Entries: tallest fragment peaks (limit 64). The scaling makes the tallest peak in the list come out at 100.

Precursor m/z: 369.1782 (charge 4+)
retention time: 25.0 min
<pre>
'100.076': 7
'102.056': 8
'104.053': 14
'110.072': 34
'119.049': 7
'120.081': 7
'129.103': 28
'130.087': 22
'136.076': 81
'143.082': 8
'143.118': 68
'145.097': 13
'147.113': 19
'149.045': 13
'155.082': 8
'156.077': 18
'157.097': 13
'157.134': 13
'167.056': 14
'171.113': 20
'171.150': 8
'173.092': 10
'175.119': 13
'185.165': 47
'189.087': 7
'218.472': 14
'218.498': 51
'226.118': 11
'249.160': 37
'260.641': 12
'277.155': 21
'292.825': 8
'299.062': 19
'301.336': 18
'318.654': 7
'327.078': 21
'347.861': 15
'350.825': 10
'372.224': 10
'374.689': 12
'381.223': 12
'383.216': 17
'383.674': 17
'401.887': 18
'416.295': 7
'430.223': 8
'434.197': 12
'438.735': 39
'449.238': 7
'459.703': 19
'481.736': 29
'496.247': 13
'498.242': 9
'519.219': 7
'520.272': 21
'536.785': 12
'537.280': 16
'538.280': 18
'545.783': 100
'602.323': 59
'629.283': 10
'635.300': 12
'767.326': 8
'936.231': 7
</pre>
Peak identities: 156.077 y1 +H | 383.216 y3 +AR | 260.641 y4^2 +H | 635.300 y5 +D | 383.674 y6^2 +M | 434.197 y7^2 +T | 277.155 b2 +YL | 449.238 b4 +AT | 520.272 b5 +A | 249.160 a2 | 104.053 imm M | 110.072 imm H | 136.076 imm Y
Sequence: YLATASTMDHARH
How sure: firm
Close rivals: nothing close
Mods: none; Formula: C62H96N20O20S; Monoisotopic mass: 1472.6830 Da; Mass error: +0.4 ppm; Share of listed intensity explained: 24%; Cleavages seen: 9 of 12; Species: Mus musculus; Neutral mass: 1472.684 Da; Termini: one end was not made by the enzyme; Stretches of unproven order: Y1-L2, A3-T4, A11-R12

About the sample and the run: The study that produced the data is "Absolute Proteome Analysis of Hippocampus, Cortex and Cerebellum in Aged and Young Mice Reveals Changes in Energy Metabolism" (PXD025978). Source species: Mus musculus. Conditions of this sample: strain: C57BL/10J; extract: SDS lysate, MED FASP LysC and trypsin digest. Proteolysis: trypsin. Instrument: Q Exactive HF, HCD.